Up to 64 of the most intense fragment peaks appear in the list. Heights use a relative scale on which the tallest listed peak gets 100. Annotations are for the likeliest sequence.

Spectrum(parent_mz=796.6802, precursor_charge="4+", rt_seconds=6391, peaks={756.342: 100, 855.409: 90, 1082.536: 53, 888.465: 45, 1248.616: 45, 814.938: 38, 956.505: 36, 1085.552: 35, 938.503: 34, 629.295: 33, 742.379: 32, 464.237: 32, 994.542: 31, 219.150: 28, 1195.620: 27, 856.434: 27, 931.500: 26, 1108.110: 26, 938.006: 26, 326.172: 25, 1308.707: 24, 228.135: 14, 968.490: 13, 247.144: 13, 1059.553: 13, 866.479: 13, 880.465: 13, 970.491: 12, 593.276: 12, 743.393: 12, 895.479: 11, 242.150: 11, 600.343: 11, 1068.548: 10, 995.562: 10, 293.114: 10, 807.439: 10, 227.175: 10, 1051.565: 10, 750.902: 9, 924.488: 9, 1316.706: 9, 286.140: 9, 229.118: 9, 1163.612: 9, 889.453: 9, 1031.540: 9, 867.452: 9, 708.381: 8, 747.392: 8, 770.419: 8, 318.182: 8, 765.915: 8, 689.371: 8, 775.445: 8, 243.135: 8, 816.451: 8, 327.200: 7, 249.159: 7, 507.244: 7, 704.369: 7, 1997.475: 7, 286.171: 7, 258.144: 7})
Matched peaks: 464.24 y4, 593.28 y5 +E, 756.34 y6 +Y, 855.41 y7 +V, 968.49 y8 +L, 1082.54 y9 +N, 1195.62 y10 +L, 1308.71 y11 +L, 247.14 b2 +VF, 318.18 b3 +A, 931.50 b8, 1059.55 b9 +Q, 750.90 b13++, 814.94 b14++ +Q, 888.47 b15++ +F, 938.01 b16++ +V, 994.54 b17++ +L, 1108.11 b19++ +LN, 219.15 a2, 227.18 int LL, 228.14 int LN, 242.15 int IQ, 243.14 int EI, 258.14 int KE, 293.11 int YE, 327.20 int NLV, 938.50 b16++ isotope
Best candidate: VFAENKEIQKLAEQFVLLNLVYETTDK as its M+1 isotope [fairly confident, 90%]
Formula: C146H232N34O45; Calculated mass: 3181.6911 Da; Matched intensity: 58%; Bonds covered: 15 of 26; Source protein: Anterior gradient protein 2 homolog (AGR2, O95994); Residues: 90-116; Organism: Homo sapiens; Order not fixed by the main ion series: V1-F2, E4-I8, K10-E13, T24-K27

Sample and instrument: Taxonomy: Homo sapiens. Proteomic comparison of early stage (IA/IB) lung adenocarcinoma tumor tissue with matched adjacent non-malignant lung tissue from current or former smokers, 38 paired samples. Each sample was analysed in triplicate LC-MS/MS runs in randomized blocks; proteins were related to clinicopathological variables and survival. Sample details: material: lung tissue; clinical group: lung adenocarcinoma tumor; method: nanoLC-MS/MS, Q Exactive Plus, data-dependent, label-free. Proteins were digested with trypsin. These are HCD spectra.